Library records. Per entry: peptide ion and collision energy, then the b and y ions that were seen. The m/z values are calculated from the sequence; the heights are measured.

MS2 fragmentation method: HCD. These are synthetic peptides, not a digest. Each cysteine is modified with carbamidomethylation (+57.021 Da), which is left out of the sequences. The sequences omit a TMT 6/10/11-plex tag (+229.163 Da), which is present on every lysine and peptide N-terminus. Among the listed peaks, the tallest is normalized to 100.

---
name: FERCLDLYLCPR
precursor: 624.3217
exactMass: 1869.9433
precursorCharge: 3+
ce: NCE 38
mz_array: [175.119,272.172,331.695,377.239,432.202,468.252,506.281,525.766,545.286,582.308,662.382,663.839,683.342,708.350,720.381,800.397,821.434,936.461,1049.545,1050.524,1209.575]
intensity_array: [27.0,19.0,17.0,5.0,17.0,5.0,10.0,100.0,24.0,21.0,6.0,34.0,9.0,25.0,18.0,7.0,50.0,17.0,5.0,4.0,5.0]
annotation: ["y(1)","y(2)","b(3)++","b(1)","y(3)","b(5)++","b(2)","b(6)++","y(4)","b(7)++","b(3)","b(8)++","y(10)++","y(5)","b(9)++","b(10)++","y(6)","y(7)","y(8)","b(6)","y(9)"]

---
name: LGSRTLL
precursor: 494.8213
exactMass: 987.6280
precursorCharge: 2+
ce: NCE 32
mz_array: [132.102,245.186,322.208,343.254,372.732,400.276,429.274,487.308,502.335,589.367,646.388,857.541]
intensity_array: [28.8,27.3,100.0,36.4,59.1,10.6,84.9,18.2,3.0,6.1,69.7,3.0]
annotation: ["y(1)","y(2)","b(4)++","b(1)","b(5)++","b(2)","b(6)++","b(3)","y(4)","y(5)","y(6)","b(6)"]

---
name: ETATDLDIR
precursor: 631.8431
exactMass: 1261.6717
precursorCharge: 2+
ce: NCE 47
mz_array: [175.119,288.203,359.213,460.260,516.314,531.298,632.345,747.372,975.483]
intensity_array: [49.0,100.0,14.0,8.0,3.0,5.0,2.0,11.0,2.0]
annotation: ["y(1)","y(2)","b(1)","b(2)","y(4)","b(3)","b(4)","b(5)","b(7)"]

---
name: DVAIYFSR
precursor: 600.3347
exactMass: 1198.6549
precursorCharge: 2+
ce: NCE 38
mz_array: [175.119,262.151,345.197,409.219,444.266,515.303,572.283,628.387,685.367,756.404,791.450,855.472,938.518,1025.551]
intensity_array: [59.0,9.0,52.0,8.0,26.0,72.0,12.0,100.0,8.0,23.0,59.0,52.0,13.0,9.0]
annotation: ["y(1)","y(2)","b(1)","y(3)","b(2)","b(3)","y(4)","b(4)","y(5)","y(6)","b(5)","y(7)","b(6)","b(7)"]

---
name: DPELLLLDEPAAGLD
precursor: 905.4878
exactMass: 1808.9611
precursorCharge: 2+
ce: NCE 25
mz_array: [247.129,304.150,375.187,543.277,672.320,684.377,787.347,797.461,900.431,910.545,1023.629,1138.656,1267.698,1435.788,1563.847]
intensity_array: [10.0,4.0,10.0,63.0,5.0,13.0,5.0,44.0,4.0,55.0,48.0,29.0,100.0,9.0,4.0]
annotation: ["y(2)","y(3)","y(4)","y(6)","y(7)","b(4)","y(8)","b(5)","y(9)","b(6)","b(7)","b(8)","b(9)","b(11)","b(13)"]

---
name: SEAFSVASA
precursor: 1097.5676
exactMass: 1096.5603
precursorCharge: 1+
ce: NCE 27
mz_array: [317.202,446.245,517.282,664.350,751.382,850.451,921.488,1008.520]
intensity_array: [6.0,23.0,35.0,56.0,67.0,94.0,100.0,47.0]
annotation: ["b(1)","b(2)","b(3)","b(4)","b(5)","b(6)","b(7)","b(8)"]

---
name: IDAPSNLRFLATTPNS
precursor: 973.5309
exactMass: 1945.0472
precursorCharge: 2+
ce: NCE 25
mz_array: [220.093,317.146,343.254,418.193,458.281,519.241,529.318,548.819,590.278,626.371,678.896,714.414,764.938,815.462,827.446,921.010,940.530,1006.532,1096.631,1417.743,1488.781,1603.807,1629.916]
intensity_array: [2.0,41.0,24.0,9.0,100.0,2.0,28.0,2.0,2.0,1.0,4.0,5.0,9.0,28.0,2.0,11.0,2.0,2.0,2.0,7.0,11.0,2.0,2.0]
annotation: ["y(2)","y(3)","b(1)","y(4)","b(2)","y(5)","b(3)","b(8)++","y(6)","b(4)","b(10)++","b(11)++","b(12)++","b(13)++","b(6)","b(15)++","b(7)","y(9)","b(8)","y(13)","y(14)","y(15)","b(13)"]

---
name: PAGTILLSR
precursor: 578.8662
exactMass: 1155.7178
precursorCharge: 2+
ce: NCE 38
mz_array: [175.119,262.151,327.223,375.235,398.260,455.282,488.319,556.329,601.403,669.413,702.451,759.472,782.497,830.509,895.581]
intensity_array: [93.0,13.0,2.0,9.0,21.0,10.0,9.0,52.0,10.0,100.0,7.0,22.0,83.0,20.0,24.0]
annotation: ["y(1)","y(2)","b(1)","y(3)","b(2)","b(3)","y(4)","b(4)","y(5)","b(5)","y(6)","y(7)","b(6)","y(8)","b(7)"]

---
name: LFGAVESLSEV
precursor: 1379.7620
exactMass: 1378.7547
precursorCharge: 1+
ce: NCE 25
mz_array: [343.254,490.323,534.277,547.344,618.381,663.320,717.450,846.492,890.447,933.524,1037.515,1046.608,1133.640,1262.683]
intensity_array: [22.0,31.0,2.0,14.0,44.0,1.0,80.0,100.0,1.0,67.0,10.0,93.0,55.0,73.0]
annotation: ["b(1)","b(2)","y(5)","b(3)","b(4)","y(6)","b(5)","b(6)","y(9)","b(7)","y(10)","b(8)","b(9)","b(10)"]

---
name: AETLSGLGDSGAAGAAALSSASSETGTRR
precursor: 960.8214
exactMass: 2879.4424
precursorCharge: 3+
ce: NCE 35
mz_array: [175.119,295.672,301.207,331.220,360.193,403.709,430.250,447.225,482.744,489.289,526.260,531.298,569.776,590.337,626.318,644.382,661.837,697.355,731.414,732.874,761.384,788.435,796.903,806.411,832.422,860.932,893.444,901.519,904.448,958.541,990.472,1047.015,1051.513,1073.568,1075.525,1119.041,1138.545,1160.600,1175.583,1217.621,1226.107,1251.629,1288.658,1290.628,1322.666,1353.673,1359.695,1393.703,1416.717,1464.740,1487.754,1521.762,1558.791,1592.799,1629.828,1807.889]
intensity_array: [42.0,19.0,25.0,4.0,4.0,4.0,38.0,5.0,5.0,4.0,6.0,42.0,9.0,12.0,5.0,59.0,8.0,9.0,43.0,5.0,15.0,78.0,9.0,5.0,7.0,11.0,4.0,63.0,100.0,20.0,12.0,6.0,7.0,64.0,14.0,21.0,15.0,12.0,10.0,21.0,15.0,10.0,23.0,15.0,9.0,16.0,10.0,5.0,9.0,2.0,8.0,6.0,7.0,2.0,4.0,3.0]
annotation: ["y(1)","y(5)++","b(1)","y(2)","y(6)++","y(7)++","b(2)","y(8)++","y(9)++","y(4)","y(10)++","b(3)","y(11)++","y(5)","y(12)++","b(4)","y(13)++","y(14)++","b(5)","y(15)++","y(16)++","b(6)","y(17)++","y(7)","y(18)++","y(19)++","y(8)","b(7)","y(20)++","b(8)","y(22)++","y(23)++","y(10)","b(9)","y(24)++","y(25)++","y(11)","b(10)","y(26)++","b(11)","y(27)++","y(12)","b(12)","y(28)++","y(13)","b(28)++","b(13)","y(14)","b(14)","y(15)","b(15)","y(16)","b(16)","y(17)","b(17)","y(20)"]